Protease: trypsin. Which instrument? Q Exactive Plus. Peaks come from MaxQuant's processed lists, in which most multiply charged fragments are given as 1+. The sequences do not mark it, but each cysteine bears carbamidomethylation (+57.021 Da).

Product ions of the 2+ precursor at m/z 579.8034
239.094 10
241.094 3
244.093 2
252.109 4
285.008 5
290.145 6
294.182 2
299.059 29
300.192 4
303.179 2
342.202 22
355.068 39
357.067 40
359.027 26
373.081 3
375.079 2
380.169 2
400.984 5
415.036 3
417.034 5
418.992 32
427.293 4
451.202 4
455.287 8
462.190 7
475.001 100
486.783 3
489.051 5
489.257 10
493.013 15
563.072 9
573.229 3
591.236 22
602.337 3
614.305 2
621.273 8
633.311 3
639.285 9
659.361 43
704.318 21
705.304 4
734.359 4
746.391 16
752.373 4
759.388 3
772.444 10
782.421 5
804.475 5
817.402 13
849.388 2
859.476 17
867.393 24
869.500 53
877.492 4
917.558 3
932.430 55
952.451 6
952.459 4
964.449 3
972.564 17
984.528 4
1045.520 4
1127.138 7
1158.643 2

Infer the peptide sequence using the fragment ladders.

The precursor ion (m/z 579.8034, charge 2+) has a neutral mass of 1157.592 Da.

y series (read from the C-terminus; start 19.018, water plus a proton):
y2 290.145: +271.127 = a gap that could be D + R
y4 462.190: +172.045 = a gap that could be D + G
y5 591.236: +129.046 = E
y6 704.318: +113.082 = L/I
y7 817.402: +113.084 = L/I
y8 932.430: +115.028 = D
y9 1045.520: +113.090 = L/I
MH+ minus the last y ion: 113.08 = L/I

b series, reading in from the N-terminus, initial value a proton (1.007):
b(n) 342.202: +341.195 = unidentified residues
b(n) 455.287: +113.085 = L/I

These steps get as far as LLDLLE[172.045 Da][271.127 Da], leaving the gaps open. L = Leu or Ile.

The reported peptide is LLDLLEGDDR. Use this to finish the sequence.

The gap of 172.045 is GD, calculated 172.048.
The gap of 271.127 is DR, calculated 271.128.
Calculated mass 1157.593 Da; observed 1157.592 Da.

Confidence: 0.99
Annotation:
  290.145 y_2
  342.202 b_3
  427.293 a_4
  455.287 b_4
  462.190 y_4
  573.229 y_5-H2O
  591.236 y_5
  704.318 y_6
  817.402 y_7
  932.430 y_8
  1045.520 y_9